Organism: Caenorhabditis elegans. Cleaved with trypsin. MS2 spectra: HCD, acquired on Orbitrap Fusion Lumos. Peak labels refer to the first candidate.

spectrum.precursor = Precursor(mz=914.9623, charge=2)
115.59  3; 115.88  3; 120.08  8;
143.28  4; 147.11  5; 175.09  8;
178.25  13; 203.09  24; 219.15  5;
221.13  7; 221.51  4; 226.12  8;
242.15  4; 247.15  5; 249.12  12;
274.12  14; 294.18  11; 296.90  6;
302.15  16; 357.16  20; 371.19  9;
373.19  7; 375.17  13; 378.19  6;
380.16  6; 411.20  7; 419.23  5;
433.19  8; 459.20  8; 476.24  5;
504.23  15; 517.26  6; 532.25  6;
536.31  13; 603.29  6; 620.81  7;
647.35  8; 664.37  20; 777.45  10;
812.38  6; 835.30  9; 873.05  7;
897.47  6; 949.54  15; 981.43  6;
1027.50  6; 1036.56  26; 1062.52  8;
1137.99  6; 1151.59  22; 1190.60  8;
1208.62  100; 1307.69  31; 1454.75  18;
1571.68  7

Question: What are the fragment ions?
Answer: 120.08 -> immonium F; 147.11 -> y1; 175.09 -> a2; 203.09 -> b2; 219.15 -> internal-FV-28; 221.13 -> internal-TF-28; 242.15 -> internal-IQ; 247.15 -> internal-FV; 249.12 -> internal-TF; 274.12 -> b3; 294.18 -> y2; 357.16 -> b4-18; 371.19 -> internal-IQE; 375.17 -> b4; 419.23 -> internal-ATFV; 504.23 -> b5-18; 536.31 -> y4; 603.29 -> b6-18; 647.35 -> y5-17; 664.37 -> y5; 777.45 -> y6; 949.54 -> y8; 981.43 -> b10; 1036.56 -> y9; 1151.59 -> y10; 1190.60 -> y11-18; 1208.62 -> y11; 1307.69 -> y12; 1454.75 -> y13

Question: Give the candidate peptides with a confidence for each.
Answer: MAATFVGN[Deamidated]STAIQELFK
ID confidence: 99%

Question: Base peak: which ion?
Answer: Peak m/z 1208.62 -> y11: the last 11 residues (GNSTAIQELFK), charge 1+.

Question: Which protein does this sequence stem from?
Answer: Tubulin beta-2 chain (tbb-2, P52275), residues 363 to 379 (shared; other genes: 2).